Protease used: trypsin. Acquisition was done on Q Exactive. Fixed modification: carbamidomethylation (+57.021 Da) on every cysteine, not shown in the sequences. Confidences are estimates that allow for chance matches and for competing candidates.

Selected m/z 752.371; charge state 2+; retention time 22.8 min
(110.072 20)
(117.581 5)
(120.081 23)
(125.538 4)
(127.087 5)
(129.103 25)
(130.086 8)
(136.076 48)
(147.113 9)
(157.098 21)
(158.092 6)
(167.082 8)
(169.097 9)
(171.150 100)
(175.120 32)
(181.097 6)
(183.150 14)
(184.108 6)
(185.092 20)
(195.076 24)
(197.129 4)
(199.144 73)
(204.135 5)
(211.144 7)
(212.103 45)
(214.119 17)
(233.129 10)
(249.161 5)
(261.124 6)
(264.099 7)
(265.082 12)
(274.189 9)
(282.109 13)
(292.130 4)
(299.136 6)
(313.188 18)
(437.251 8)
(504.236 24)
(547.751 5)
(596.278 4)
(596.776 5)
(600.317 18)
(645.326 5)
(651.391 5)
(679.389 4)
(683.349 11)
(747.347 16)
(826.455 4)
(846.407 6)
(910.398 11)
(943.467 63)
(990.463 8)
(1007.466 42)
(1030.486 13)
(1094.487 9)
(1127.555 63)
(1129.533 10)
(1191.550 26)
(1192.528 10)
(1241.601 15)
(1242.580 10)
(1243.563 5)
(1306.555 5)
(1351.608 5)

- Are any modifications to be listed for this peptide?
  Yes. To report: oxidation on M8.

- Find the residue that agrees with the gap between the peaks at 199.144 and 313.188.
  gap=114.044; residue=asparagine (N); residue mass=114.043

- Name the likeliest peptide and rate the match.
  VVNPSPYM(+15.99)YYVR
Posterior probability: 99%

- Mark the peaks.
  immonium Y	136.076
int(PS-28)	157.098
y1-17	158.092
int(PS-18)	167.082
a2	171.150
y1	175.120
int(NP-28)	184.108
int(PS)	185.092
b2	199.144
int(NP)	212.103
int(VN)	214.119
int(PY-28)	233.129
int(PY)	261.124
y2	274.189
int(NPS)	299.136
b3	313.188
y3	437.251
y7(2+)	504.236
y8(2+)	547.751
y9(2+)	596.278
y9(2+) iso1	596.776
y4	600.317
y5-64	683.349
y5	747.347
y6	910.398
y7-64	943.467
y7	1007.466
y8	1094.487
y9-64	1127.555
y9	1191.550
y10-64	1241.601

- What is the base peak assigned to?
  The identity of the m/z 171.150 peak is a2: the first 2 residues (VV), charge 1+, minus CO.

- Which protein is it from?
  Anthranilate synthase component 1 (trpE, A0A0K2GCN8), residues 274 to 285.